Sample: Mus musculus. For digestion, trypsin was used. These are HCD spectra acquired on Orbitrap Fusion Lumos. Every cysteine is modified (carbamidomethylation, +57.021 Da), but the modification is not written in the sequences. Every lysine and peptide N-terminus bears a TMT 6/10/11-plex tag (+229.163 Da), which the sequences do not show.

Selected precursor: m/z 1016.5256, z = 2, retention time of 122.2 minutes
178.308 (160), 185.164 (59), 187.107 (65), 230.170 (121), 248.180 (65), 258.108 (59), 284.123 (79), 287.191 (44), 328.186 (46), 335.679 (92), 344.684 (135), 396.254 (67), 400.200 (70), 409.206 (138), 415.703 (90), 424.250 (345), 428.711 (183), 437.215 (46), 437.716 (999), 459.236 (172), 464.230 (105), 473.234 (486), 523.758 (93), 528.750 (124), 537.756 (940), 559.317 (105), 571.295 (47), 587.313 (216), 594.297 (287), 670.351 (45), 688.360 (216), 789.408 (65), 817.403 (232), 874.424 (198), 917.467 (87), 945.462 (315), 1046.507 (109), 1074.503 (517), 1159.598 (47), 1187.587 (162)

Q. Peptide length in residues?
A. Peptide length = 17 residues.

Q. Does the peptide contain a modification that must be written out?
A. None.

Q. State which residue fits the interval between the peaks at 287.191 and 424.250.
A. Observed difference: 137.059. Matching residue: histidine (H). Residue mass: 137.059.

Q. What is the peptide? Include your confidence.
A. GHYTEGAELVDSVLDVV (near certain)

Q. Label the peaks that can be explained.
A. 187.107 internal SV; 230.170 whole tag; 258.108 internal EGA; 287.191 b1; 328.186 internal LVD; 396.254 a2; 424.250 b2; 528.750 b8-H2O^2+; 537.756 b8^2+; 559.317 a3; 587.313 b3; 594.297 b9^2+; 670.351 b4-H2O; 688.360 b4; 789.408 a5; 817.403 b5; 874.424 b6; 917.467 a7; 945.462 b7; 1046.507 a8; 1074.503 b8; 1159.598 a9; 1187.587 b9

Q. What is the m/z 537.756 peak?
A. What appears at m/z 537.756 is b8^2+, namely the first 8 residues (GHYTEGAE), charge 2+.

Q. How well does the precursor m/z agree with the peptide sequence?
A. Expected m/z 1016.5254; deviation +0.2 ppm.